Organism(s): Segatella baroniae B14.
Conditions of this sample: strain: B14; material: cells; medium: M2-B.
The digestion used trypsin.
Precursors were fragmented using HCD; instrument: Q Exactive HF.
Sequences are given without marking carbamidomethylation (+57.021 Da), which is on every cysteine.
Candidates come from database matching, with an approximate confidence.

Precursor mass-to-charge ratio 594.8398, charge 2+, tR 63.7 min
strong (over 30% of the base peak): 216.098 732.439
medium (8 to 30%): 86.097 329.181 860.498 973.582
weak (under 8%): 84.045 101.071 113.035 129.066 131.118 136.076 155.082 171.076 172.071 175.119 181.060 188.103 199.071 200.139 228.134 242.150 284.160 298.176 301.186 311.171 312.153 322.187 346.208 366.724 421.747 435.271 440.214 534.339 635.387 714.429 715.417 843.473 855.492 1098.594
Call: TNLQPTVLFR
Conf.: secure
Modified residues: none | Chemical formula: C54H89N15O15 | Calculated mass: 1187.6663 Da | Precursor mass error: -1.0 ppm | Bonds covered: 8 of 9 | From protein: Putative immunoreactive 43 kDa antigen PG32 (PBR_2501, D8DZE1) | Residues: 270-279 | Organism: Segatella baroniae | Termini: one end was not made by the enzyme
Ion assignments: imm(Q-NH3) at 84.045, imm(L/I) at 86.097, imm(Q) at 101.071, y1+ at 175.119, a2+ at 188.103, b2-NH3+ at 199.071, int(NL-CO) at 200.139, b2+ at 216.098, int(NL) at 228.134, int(LQ) at 242.150, int(PTV) at 298.176, a3+ at 301.186, b3-H2O+ at 311.171, b3-NH3+ at 312.153, y2+ at 322.187, b3+ at 329.181, y6++ at 366.724, y7-H2O++ at 421.747, y3+ at 435.271, b4-NH3+ at 440.214, y4+ at 534.339, y5+ at 635.387, y6-H2O+ at 714.429, y6-NH3+ at 715.417, y6+ at 732.439, y7-NH3+ at 843.473, y7+ at 860.498, y8+ at 973.582